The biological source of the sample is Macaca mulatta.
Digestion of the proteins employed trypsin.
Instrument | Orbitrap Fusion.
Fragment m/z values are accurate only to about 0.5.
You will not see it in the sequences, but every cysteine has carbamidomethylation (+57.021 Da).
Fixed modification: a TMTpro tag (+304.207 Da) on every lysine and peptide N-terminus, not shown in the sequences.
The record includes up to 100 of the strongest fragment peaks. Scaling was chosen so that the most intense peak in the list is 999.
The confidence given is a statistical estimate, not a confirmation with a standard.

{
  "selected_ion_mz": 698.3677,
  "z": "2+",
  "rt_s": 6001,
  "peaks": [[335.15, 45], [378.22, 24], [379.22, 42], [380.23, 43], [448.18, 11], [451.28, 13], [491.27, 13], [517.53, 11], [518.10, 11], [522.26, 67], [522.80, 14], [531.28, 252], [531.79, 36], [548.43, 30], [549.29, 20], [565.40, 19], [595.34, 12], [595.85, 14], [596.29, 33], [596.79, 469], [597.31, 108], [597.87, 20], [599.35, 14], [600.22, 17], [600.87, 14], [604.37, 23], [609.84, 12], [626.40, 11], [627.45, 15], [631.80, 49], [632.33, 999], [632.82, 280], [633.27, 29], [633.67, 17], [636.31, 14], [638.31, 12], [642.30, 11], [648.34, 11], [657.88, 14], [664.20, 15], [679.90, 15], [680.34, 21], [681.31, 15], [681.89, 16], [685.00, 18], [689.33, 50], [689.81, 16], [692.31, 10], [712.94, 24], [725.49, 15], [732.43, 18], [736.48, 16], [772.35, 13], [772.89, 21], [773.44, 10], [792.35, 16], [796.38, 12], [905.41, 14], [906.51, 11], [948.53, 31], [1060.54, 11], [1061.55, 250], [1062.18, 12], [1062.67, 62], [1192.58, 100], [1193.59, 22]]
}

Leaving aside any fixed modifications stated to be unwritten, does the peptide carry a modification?
None to report.

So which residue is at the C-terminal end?
Asparagine [N].

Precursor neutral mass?
A neutral mass of 1394.721 Da follows from (m/z − 1.00728) × 2.

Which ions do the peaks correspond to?
335.15 y3 +MAN
604.37 b2 +WI
948.53 b5 +QDT
1061.55 b6 +I
1192.58 b7 +M
531.28 y5-H2O
689.33 p-H2O²⁺
1193.59 b7 13C

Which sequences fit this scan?
WIQDTIMAN
Conf.: very high

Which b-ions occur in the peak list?
b2, b5, b6 and b7.

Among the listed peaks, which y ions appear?
y3.